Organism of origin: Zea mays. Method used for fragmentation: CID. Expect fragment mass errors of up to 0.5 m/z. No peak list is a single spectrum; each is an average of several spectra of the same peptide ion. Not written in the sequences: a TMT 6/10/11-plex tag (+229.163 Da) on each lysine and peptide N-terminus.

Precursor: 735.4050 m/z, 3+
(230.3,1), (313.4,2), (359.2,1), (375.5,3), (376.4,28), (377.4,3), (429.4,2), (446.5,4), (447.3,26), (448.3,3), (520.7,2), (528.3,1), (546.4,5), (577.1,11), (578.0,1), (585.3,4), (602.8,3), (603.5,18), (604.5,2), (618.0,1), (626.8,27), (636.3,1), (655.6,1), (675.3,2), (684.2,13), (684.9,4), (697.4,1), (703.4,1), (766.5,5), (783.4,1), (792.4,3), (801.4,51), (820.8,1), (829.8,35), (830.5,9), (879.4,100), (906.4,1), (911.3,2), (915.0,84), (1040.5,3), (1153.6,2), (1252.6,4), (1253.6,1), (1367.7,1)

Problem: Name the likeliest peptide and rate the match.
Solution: FTSAFQEIVDAYGVAK (prob. 99%)

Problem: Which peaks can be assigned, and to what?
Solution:
376.4,y(1)
447.3,y(2)
546.4,y(3)
603.5,y(4)
766.5,y(5)
783.4,b(5)
1040.5,b(7)
1153.6,b(8)
577.1,b(8)++
1252.6,b(9)
626.8,b(9)++
1367.7,b(10)
684.2,b(10)++
801.4,b(12)++
829.8,b(13)++
879.4,b(14)++
429.4,y(2)-H2O
585.3,y(4)-H2O
675.3,b(10)-H2O++
792.4,b(12)-H2O++
915.0,b(15)++ or y(15)++
448.3,y(2) isotope
604.5,y(4) isotope
1253.6,b(9) isotope

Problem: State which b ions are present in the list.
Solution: b5, b7, b8, b9, b10, b12, b13 and b14.

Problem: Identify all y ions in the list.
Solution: y1, y2, y3, y4 and y5.

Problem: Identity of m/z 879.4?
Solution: The identity of the m/z 879.4 peak is b(14)++: the first 14 residues (FTSAFQEIVDAYGV), charge 2+.